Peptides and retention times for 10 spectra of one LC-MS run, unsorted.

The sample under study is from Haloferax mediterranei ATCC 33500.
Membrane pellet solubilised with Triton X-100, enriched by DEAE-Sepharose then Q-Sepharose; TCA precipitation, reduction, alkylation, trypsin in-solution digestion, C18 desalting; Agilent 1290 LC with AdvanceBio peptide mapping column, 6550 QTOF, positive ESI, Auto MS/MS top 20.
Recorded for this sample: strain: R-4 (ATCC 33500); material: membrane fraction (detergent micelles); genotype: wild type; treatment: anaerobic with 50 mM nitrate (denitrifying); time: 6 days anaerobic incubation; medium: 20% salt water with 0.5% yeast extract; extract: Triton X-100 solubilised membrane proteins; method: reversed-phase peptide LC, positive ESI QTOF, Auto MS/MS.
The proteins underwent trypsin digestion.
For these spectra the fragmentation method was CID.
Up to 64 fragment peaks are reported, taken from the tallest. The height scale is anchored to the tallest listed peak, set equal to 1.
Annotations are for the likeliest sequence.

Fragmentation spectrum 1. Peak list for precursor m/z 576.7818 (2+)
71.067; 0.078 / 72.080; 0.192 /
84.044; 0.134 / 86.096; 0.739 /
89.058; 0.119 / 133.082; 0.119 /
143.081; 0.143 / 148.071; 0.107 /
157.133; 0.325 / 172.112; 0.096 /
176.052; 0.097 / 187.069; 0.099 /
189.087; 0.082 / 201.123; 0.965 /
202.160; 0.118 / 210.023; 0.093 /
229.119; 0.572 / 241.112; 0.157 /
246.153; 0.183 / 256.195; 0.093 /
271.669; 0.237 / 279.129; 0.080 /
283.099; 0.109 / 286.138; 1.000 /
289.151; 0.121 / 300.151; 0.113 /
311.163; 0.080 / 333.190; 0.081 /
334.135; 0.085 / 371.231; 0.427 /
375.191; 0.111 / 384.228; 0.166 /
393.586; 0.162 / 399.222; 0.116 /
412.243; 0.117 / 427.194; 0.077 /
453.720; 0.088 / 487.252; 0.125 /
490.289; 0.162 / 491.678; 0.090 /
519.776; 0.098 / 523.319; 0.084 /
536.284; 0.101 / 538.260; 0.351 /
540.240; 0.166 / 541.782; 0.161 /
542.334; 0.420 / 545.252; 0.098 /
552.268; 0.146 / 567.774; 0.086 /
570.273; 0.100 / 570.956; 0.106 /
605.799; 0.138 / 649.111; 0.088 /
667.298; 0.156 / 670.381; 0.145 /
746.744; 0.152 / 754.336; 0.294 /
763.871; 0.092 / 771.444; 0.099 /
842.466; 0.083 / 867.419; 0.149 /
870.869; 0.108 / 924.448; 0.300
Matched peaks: {"immonium E-18": 84.04, "immonium L/I": 86.10, "a2": 201.12, "b2": 229.12, "y2": 246.15, "b3": 286.14, "b4": 399.22, "y8-18^2": 453.72, "y4": 538.26, "p-18^2": 567.77, "y5": 667.30, "y6": 754.34, "y7": 867.42, "y8": 924.45}
Peptide candidates:
1. DLGLSEYEAR (very high)
Retention time: 48.8 min

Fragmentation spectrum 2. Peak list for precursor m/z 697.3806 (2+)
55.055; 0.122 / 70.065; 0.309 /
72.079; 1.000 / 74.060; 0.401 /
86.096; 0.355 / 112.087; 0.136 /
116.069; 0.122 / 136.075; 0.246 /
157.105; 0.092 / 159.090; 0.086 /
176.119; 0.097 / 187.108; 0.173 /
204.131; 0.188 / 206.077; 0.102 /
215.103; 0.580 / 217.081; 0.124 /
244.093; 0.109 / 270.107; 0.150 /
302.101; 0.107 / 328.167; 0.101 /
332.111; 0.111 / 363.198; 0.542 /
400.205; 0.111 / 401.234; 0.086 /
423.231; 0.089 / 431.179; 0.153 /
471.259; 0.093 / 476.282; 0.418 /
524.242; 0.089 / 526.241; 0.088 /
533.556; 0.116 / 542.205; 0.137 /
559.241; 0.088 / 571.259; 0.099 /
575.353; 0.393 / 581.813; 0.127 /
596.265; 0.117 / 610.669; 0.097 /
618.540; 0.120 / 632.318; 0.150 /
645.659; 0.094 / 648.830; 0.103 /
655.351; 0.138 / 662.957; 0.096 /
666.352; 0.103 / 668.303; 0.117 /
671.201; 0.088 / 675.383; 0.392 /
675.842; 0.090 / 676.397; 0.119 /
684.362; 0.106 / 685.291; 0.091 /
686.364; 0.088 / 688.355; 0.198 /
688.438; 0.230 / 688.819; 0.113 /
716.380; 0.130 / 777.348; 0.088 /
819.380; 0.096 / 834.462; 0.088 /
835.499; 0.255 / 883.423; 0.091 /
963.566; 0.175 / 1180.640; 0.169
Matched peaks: {"immonium V": 72.08, "immonium T": 74.06, "immonium L/I": 86.10, "immonium R-17": 112.09, "a2": 187.11, "b2": 215.10, "internal-DT": 217.08, "internal-DQ": 244.09, "internal-DTD": 332.11, "y3": 363.20, "b4": 431.18, "y4": 476.28, "b5-17": 542.21, "b5": 559.24, "y5": 575.35, "y10-17^2": 581.81, "p-18^2": 688.36, "y6": 688.44, "b7": 819.38, "y7": 835.50, "y8": 963.57}
Peptide candidates:
1. VDTDQFLVISTR (high)
Retention time: 69.6 min

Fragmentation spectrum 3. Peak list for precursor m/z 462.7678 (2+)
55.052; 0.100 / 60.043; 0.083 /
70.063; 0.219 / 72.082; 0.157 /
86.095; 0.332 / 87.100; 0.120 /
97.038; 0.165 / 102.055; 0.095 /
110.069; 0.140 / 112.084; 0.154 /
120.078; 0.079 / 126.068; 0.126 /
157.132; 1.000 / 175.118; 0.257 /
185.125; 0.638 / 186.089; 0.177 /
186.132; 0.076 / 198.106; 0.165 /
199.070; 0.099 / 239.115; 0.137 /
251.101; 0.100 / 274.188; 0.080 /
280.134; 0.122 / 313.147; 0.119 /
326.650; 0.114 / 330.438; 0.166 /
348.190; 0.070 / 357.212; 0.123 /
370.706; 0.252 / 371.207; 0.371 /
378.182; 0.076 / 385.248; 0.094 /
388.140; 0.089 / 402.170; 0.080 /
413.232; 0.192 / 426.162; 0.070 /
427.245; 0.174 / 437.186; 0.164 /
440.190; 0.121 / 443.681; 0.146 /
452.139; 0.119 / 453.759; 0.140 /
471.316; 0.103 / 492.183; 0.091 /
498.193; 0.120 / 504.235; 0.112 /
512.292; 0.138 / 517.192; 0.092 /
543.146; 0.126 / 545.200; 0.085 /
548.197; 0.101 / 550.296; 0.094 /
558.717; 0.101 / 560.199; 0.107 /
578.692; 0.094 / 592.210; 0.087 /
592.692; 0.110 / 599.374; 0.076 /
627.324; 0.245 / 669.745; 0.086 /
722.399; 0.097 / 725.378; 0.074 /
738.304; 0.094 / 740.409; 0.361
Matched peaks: {"immonium V": 72.08, "immonium L/I": 86.10, "immonium H": 110.07, "a2": 157.13, "y1": 175.12, "b2": 185.13, "internal-HT": 239.12, "y6^2": 370.71, "b4": 413.23, "y7^2": 427.25, "p-18^2": 453.76, "y4": 512.29, "y5": 627.32, "y6-18": 722.40, "y6": 740.41}
Peptide candidates:
1. AILDVHTR (very high)
Retention time: 32.1 min

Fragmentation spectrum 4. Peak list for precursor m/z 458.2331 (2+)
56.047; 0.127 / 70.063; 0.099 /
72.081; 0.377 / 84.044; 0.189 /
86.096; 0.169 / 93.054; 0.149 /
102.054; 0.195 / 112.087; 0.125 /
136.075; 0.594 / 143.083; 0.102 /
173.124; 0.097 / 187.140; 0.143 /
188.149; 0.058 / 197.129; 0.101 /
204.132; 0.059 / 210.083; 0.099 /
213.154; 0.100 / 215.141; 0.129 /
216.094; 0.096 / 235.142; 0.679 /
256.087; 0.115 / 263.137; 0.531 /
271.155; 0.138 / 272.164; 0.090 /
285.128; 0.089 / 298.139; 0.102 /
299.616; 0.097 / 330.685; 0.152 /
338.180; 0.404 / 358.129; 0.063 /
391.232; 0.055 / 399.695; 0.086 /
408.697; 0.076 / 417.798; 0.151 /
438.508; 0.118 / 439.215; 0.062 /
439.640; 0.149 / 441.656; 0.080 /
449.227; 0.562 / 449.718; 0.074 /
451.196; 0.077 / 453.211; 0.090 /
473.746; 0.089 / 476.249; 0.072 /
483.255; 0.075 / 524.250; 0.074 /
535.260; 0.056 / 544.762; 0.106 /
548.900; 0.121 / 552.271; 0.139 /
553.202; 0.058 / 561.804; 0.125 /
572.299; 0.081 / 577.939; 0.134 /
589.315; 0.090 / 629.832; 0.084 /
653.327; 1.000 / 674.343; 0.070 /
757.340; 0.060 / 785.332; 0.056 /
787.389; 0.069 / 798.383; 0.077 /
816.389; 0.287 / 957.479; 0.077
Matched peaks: {"immonium V": 72.08, "immonium R-17": 112.09, "immonium Y": 136.08, "a2": 235.14, "b2": 263.14, "y2": 338.18, "y6-18^2": 399.70, "y6^2": 408.70, "p-18^2": 449.23, "p-17^2": 449.72, "y3": 453.21, "y4-17": 535.26, "y4": 552.27, "y5": 653.33, "y6-18": 798.38, "y6": 816.39}
Peptide candidates:
1. VYTVDYR (very high)
Retention time: 32.0 min

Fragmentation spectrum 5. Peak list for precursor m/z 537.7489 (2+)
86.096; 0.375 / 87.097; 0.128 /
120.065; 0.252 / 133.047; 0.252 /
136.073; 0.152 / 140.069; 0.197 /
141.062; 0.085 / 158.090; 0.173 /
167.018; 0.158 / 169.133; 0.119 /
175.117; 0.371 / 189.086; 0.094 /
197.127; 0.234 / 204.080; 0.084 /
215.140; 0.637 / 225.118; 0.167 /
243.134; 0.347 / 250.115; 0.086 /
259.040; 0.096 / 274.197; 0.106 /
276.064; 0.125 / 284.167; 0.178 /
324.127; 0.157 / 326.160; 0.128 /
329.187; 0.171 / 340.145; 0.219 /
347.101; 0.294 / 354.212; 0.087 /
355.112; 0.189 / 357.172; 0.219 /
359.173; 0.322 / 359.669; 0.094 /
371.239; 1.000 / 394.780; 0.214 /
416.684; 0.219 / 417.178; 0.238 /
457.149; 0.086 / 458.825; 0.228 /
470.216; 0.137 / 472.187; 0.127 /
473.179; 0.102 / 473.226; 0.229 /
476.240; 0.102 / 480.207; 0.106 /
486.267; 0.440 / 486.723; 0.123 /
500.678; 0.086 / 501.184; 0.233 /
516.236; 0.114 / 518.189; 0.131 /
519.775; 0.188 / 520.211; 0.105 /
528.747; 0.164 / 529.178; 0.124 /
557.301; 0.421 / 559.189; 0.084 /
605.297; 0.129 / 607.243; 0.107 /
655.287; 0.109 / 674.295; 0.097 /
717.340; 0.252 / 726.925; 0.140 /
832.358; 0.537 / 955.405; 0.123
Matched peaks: {"immonium L/I": 86.10, "y1-17": 158.09, "internal-PV-28": 169.13, "y1": 175.12, "internal-PV": 197.13, "a2": 215.14, "b2": 243.13, "internal-DC[+57.0215]": 276.06, "b3-18": 340.15, "internal-DC[+57.0215]A": 347.10, "y3-17": 354.21, "y6^2": 359.17, "y3": 371.24, "y7^2": 416.68, "y8^2": 473.23, "y4": 486.27, "b4": 518.19, "p-18^2": 528.75, "y5": 557.30, "y6": 717.34, "y7": 832.36}
Peptide candidates:
1. ELDC[+57.0215]ADPVR (very high)
Retention time: 28.8 min

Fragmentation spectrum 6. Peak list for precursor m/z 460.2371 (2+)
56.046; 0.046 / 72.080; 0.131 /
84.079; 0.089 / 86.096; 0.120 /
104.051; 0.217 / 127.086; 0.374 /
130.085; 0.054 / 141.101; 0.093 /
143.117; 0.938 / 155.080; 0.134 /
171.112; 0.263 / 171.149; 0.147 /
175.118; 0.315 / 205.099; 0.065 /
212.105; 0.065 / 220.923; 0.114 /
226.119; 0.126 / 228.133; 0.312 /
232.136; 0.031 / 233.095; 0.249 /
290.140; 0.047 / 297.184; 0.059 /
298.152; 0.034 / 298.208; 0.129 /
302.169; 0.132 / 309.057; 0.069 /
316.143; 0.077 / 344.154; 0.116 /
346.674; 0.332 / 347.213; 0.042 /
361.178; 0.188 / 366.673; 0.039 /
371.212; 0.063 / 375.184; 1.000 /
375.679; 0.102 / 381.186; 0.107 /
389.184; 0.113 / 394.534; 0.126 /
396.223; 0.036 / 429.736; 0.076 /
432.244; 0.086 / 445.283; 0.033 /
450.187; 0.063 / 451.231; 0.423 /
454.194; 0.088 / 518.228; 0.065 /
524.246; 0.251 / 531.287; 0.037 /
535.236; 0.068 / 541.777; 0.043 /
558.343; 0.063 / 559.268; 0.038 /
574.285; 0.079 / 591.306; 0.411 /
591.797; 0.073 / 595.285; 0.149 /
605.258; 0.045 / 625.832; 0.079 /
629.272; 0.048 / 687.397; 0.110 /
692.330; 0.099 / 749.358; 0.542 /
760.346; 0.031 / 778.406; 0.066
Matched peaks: {"immonium L/I": 86.10, "internal-GP-28": 127.09, "a2": 143.12, "internal-GP": 155.08, "b2": 171.11, "y1": 175.12, "internal-GPA": 226.12, "b3": 228.13, "y3-17": 344.15, "y6^2": 346.67, "y3": 361.18, "y7-17^2": 366.67, "y7^2": 375.18, "internal-GPAY": 389.18, "b5": 396.22, "p-18^2": 451.23, "y4": 524.25, "y5": 595.29, "y6": 692.33, "y7": 749.36}
Peptide candidates:
1. GIGPAYADR (very high)
Retention time: 27.2 min

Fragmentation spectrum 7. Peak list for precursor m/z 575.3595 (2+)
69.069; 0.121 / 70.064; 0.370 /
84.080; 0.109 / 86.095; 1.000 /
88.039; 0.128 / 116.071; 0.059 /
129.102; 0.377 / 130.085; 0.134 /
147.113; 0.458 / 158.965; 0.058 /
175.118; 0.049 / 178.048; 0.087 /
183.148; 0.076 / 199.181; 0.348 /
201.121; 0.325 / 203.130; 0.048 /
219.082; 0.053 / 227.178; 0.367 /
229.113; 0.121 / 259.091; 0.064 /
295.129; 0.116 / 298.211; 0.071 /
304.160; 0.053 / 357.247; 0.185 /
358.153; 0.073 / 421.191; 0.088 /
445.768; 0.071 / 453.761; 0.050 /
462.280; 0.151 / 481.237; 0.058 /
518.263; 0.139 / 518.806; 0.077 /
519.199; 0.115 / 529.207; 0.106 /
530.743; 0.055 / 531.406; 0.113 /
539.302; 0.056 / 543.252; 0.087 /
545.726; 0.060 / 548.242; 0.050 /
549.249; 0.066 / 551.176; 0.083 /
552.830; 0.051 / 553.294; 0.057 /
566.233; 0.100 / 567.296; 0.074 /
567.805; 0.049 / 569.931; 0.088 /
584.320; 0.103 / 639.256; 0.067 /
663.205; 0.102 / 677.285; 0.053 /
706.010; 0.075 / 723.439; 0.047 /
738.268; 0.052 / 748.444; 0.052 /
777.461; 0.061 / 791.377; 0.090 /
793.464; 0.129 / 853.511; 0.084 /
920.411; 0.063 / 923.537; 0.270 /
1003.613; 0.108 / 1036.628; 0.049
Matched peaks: {"immonium P": 70.06, "immonium K-17": 84.08, "immonium L/I": 86.10, "y1-18": 129.10, "y1-17": 130.09, "y1": 147.11, "a2": 199.18, "b2": 227.18, "b3": 298.21, "y3": 357.25, "b9^2": 445.77, "y9-17^2": 453.76, "y9^2": 462.28, "b8": 793.46, "y9": 923.54, "b10": 1003.61, "y10": 1036.63}
Peptide candidates:
1. ILAGRPNAPLK (very high)
Retention time: 33.3 min

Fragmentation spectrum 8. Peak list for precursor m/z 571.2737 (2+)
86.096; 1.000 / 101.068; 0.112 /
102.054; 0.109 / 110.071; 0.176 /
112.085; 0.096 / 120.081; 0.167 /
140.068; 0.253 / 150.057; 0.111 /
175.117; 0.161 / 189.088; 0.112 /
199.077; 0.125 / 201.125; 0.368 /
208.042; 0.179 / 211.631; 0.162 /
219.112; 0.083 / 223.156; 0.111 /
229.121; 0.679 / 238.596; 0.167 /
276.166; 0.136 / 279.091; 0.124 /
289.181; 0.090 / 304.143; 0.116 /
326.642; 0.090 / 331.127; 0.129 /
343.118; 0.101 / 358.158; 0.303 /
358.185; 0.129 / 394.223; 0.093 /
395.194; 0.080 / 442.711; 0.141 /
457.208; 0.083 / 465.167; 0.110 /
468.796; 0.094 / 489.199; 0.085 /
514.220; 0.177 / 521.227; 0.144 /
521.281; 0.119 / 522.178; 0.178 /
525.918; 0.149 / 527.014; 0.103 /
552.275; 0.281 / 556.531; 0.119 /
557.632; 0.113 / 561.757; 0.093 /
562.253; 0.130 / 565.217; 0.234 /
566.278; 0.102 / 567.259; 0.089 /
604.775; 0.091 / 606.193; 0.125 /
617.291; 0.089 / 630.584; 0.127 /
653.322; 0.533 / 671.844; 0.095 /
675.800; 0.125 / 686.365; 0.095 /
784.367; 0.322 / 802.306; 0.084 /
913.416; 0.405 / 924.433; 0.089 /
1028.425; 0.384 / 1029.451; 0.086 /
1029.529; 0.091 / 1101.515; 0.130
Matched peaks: {"immonium L/I": 86.10, "immonium E": 102.05, "immonium R-17": 112.09, "immonium F": 120.08, "y1": 175.12, "a2": 201.13, "b2": 229.12, "b3": 358.16, "y7^2": 457.21, "b4": 489.20, "y4": 552.28, "p-18^2": 562.25, "y5": 653.32, "y6": 784.37, "y7": 913.42, "y8": 1028.43}
Peptide candidates:
1. IDEMTETFR (high)
Retention time: 44.0 min

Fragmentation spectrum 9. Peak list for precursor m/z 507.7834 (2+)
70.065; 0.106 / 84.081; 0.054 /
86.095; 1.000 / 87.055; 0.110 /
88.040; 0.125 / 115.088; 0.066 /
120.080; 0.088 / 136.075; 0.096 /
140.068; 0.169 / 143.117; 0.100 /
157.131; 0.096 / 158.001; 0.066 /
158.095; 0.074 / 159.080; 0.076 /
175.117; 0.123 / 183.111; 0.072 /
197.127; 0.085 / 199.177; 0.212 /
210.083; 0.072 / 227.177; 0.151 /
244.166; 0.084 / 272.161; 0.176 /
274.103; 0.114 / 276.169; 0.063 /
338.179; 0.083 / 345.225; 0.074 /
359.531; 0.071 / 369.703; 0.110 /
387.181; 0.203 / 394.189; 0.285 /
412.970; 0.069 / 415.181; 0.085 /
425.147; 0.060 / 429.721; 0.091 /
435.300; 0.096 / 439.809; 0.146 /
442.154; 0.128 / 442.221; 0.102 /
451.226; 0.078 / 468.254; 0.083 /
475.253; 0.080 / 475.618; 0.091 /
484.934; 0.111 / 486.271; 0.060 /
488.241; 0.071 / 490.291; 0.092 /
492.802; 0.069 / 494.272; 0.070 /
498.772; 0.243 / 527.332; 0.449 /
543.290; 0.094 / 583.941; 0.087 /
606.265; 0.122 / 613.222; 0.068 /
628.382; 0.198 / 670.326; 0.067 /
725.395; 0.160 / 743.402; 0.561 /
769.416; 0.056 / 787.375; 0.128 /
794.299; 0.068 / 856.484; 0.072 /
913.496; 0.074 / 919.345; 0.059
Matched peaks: {"immonium P": 70.07, "immonium L/I": 86.10, "immonium D": 88.04, "y1-17": 158.10, "y1": 175.12, "internal-PV": 197.13, "a3": 244.17, "b3": 272.16, "b4": 387.18, "b5": 488.24, "p-18^2": 498.77, "y5": 527.33, "y6": 628.38, "y7-18": 725.40, "y7": 743.40, "y8": 856.48, "y9": 913.50}
Peptide candidates:
1. TGLDTPVVGR (very high)
Retention time: 40.3 min

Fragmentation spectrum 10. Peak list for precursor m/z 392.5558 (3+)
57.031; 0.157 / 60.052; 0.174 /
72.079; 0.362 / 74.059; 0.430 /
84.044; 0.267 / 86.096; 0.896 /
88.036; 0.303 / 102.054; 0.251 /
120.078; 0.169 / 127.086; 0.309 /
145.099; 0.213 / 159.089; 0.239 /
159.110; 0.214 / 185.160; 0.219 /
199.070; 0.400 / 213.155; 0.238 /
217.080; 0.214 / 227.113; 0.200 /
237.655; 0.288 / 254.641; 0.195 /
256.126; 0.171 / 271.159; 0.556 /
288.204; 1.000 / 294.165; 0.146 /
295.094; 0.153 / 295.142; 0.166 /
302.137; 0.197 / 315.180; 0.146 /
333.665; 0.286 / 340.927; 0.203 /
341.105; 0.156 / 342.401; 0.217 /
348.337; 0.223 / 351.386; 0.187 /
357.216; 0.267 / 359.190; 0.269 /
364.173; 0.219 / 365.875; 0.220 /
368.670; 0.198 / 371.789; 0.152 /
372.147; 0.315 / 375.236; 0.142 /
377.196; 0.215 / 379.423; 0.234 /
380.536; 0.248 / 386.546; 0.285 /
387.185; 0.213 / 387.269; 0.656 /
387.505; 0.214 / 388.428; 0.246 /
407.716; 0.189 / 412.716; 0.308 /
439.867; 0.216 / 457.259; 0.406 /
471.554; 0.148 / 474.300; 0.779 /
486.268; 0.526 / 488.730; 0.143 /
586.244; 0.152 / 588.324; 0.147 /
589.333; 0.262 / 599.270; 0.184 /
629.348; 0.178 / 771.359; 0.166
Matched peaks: {"immonium V": 72.08, "immonium T": 74.06, "immonium E-18": 84.04, "immonium L/I": 86.10, "immonium E": 102.05, "b2-17": 227.11, "y4^2": 237.66, "y2": 288.20, "b5^2": 294.17, "internal-DSV": 302.14, "p-18^3": 386.55, "y3": 387.27, "y4": 474.30, "b4": 486.27, "p^2": 588.32, "y5": 589.33, "b7-18": 771.36}
Peptide candidates:
1. SRIETDSVLR (high)
Retention time: 31.5 min